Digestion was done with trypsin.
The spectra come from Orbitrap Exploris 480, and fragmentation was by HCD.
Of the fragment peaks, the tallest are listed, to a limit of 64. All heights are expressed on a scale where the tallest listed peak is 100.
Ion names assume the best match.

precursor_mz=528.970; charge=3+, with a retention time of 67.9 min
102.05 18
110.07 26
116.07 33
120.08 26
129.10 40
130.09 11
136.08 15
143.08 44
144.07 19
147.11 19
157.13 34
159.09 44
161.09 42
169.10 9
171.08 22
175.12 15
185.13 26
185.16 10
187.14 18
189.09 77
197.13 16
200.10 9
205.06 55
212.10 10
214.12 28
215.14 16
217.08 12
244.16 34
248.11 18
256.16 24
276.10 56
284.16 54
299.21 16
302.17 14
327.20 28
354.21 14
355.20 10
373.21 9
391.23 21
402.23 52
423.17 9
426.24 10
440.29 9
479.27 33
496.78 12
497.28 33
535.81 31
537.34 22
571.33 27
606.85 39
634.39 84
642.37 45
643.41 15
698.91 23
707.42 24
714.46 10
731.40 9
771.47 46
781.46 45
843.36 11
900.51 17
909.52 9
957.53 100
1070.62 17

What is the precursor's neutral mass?
Neutral mass: 1583.888 Da; formula: (m/z − 1.00728) × 3.

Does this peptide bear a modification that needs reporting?
No.

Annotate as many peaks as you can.
imm(E): 102.05
y2-17^2: 116.07
y1-18: 129.10
y1-17: 130.09
int AA: 143.08
y1: 147.11
int LA-28: 157.13
a2: 161.09
b2-18: 171.08
int LA: 185.13
int TL-28: 187.14
b2: 189.09
int TL-18: 197.13
int AAA: 214.12
int TL: 215.14
int LAA: 256.16
b3-18: 284.16
b3: 302.17
int LAAA: 327.20
b4: 373.21
y4: 402.23
y10^2: 479.27
y11^2: 535.81
y12^2: 571.33
y13^2: 606.85
y14^2: 642.37
y15^2: 698.91
y8: 771.47
y9: 900.51
y10: 957.53
y11: 1070.62

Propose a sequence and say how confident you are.
1. STLAAAIGEGALKPGTK: 99%
Likely interfering peptide: M[+15.9949]GAFPPPVPK, charge 2, m/z 528.78; its peaks: b2 205.06, y2 244.16, b3 276.10, b4 423.17, y4 440.29, y5 537.34, y6 634.39, y7 781.46, y9 909.52